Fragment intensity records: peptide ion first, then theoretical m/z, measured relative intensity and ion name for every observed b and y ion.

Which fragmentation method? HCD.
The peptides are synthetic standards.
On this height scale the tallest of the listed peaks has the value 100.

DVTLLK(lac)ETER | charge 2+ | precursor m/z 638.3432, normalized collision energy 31
175.119	47	y1+
215.103	55	b2+
304.162	6	y2+
316.150	48	b3+
367.688	4	y5++
405.209	16	y3+
424.230	18	y6++
429.234	18	b4+
480.772	2	y7++
534.252	45	y4+
542.318	11	b5+
734.368	96	y5+
742.435	1	b6+
847.452	100	y6+
960.536	40	y7+
972.525	1	b8+
1061.584	57	y8+
1101.567	1	b9+

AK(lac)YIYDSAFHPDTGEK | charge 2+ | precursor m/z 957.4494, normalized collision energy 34
147.113	8	y1+
272.160	100	b2+
333.177	5	y3+
434.225	22	y4+
435.224	52	b3+
646.304	65	y6+
711.371	5	b5+
783.363	14	y7+
930.432	8	y8+
1088.501	21	y10+
1203.528	30	y11+
1366.591	35	y12+
1479.675	20	y13+
1642.738	13	y14+

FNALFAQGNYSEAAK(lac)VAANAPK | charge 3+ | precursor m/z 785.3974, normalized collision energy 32
147.113	24	y1+
244.166	90	y2+
262.119	48	b2+
315.203	12	y3+
333.156	100	b3+
429.246	34	y4+
435.756	9	y8++
446.240	39	b4+
500.283	32	y5+
506.793	7	y10++
571.314	81	y11++
571.320	81	y6+
664.345	7	b6+
696.362	9	y13++
753.383	13	y14++
792.404	2	b7+
870.504	22	y8+
881.442	1	y17++
892.436	18	b16++
941.541	2	y9+
1011.518	2	y19++
1012.579	20	y10+
1141.621	2	y11+
1228.653	9	y12+
1391.717	7	y13+
1484.680	3	b14+

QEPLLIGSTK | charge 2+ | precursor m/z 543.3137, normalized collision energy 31
147.113	13	y1+
248.160	9	y2+
253.153	1	y5++
258.108	30	b2+
309.695	1	y6++
335.193	6	y3+
355.161	2	b3+
366.237	1	y7++
392.214	50	y4+
414.763	50	y8++
468.245	1	b4+
505.298	41	y5+
581.329	1	b5+
618.382	44	y6+
731.466	17	y7+
751.435	1	b7+
828.519	100	y8+
957.562	2	y9+

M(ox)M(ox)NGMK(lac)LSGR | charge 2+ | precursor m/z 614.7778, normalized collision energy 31
175.119	39	y1+
232.140	33	y2+
295.078	44	b2+
316.690	1	y5++
319.172	99	y3+
382.210	3	y6++
399.153	2	b6++
409.121	10	b3+
410.721	1	y7++
432.257	80	y4+
466.142	17	b4+
467.742	1	y8++
541.260	6	y9++
597.183	10	b5+
632.373	75	y5+
763.413	28	y6+
797.299	2	b6+
820.435	65	y7+
910.383	2	b7+
934.477	100	y8+
997.415	1	b8+
1081.513	10	y9+

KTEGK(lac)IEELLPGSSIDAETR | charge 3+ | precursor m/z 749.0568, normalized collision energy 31
175.119	36	y1+
180.100	1	b3++
230.150	1	b2+
276.167	9	y2+
359.193	3	b3+
396.198	5	y7++
405.209	1	y3+
416.214	4	b4+
429.732	9	b7++
476.246	19	y4+
494.253	17	b8++
516.751	100	y10++
550.795	6	b9++
573.293	10	y11++
591.273	23	y5+
616.330	15	b5+
684.374	5	b12++
704.357	8	y6+
727.891	6	b13++
729.414	11	b6+
791.389	22	y7+
858.457	6	b7+
878.421	14	y8+
885.462	1	b16++
935.443	33	y9+
985.502	2	b18++
987.499	26	b8+
1032.496	91	y10+
1100.583	28	b9+
1213.667	32	b10+
1258.664	1	y12+
1310.720	1	b11+
1367.742	2	b12+
1387.706	1	y13+

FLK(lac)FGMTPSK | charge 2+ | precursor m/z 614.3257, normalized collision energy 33
147.113	26	y1+
234.145	12	y2+
261.160	13	b2+
331.198	100	y3+
432.245	23	y4+
461.276	44	b3+
484.250	9	y8++
563.286	6	y5+
620.307	50	y6+
767.376	99	y7+
967.492	76	y8+
1080.576	7	y9+